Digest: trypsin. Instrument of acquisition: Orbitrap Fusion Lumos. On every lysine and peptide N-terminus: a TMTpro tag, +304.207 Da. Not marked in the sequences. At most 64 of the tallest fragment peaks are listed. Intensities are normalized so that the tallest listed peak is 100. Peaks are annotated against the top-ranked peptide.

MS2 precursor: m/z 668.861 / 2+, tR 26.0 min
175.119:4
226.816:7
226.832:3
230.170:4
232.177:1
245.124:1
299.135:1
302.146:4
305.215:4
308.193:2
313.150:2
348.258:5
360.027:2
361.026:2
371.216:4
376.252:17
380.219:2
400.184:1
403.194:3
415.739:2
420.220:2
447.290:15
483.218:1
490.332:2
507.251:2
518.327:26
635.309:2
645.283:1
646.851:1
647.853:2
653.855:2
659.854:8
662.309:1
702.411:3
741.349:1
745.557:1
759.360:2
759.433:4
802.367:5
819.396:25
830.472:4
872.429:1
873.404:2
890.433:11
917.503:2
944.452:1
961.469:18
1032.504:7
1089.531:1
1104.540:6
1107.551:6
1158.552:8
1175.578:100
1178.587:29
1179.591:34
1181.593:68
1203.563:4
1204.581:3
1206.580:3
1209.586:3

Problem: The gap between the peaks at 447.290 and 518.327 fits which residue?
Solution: Observed 71.037, residue mass 71.037, matched to alanine (A).

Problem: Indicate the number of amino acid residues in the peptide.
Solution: Residue count: 12.

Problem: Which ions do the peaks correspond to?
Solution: y1 at 175.119, y2-NH3 at 245.124, y3-NH3 at 302.146, whole tag at 305.215, internal APSG at 313.150, a1 at 348.258, b1 at 376.252, internal PSGAS at 400.184, y4-NH3 at 403.194, y4 at 420.220, b2 at 447.290, a3 at 490.332, y5 at 507.251, b3 at 518.327, y7 at 635.309, precursor-H2O(2+) at 659.854, b5 at 702.411, b6 at 759.433, y9-NH3 at 802.367, y9 at 819.396, b7 at 830.472, y10-H2O at 872.429, y10-NH3 at 873.404, y10 at 890.433, b8 at 917.503, y11-NH3 at 944.452, y11 at 961.469

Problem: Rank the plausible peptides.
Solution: AAAPSGASTGSR [confident, 99%]

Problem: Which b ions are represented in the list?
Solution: b1, b2, b3, b5, b6, b7 and b8.

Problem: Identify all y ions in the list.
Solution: y1, y4, y5, y7, y9, y10 and y11.

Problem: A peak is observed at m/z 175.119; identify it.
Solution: The peak at m/z 175.119 is y1: the last residue (R), charge 1+.

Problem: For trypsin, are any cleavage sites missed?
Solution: It has none.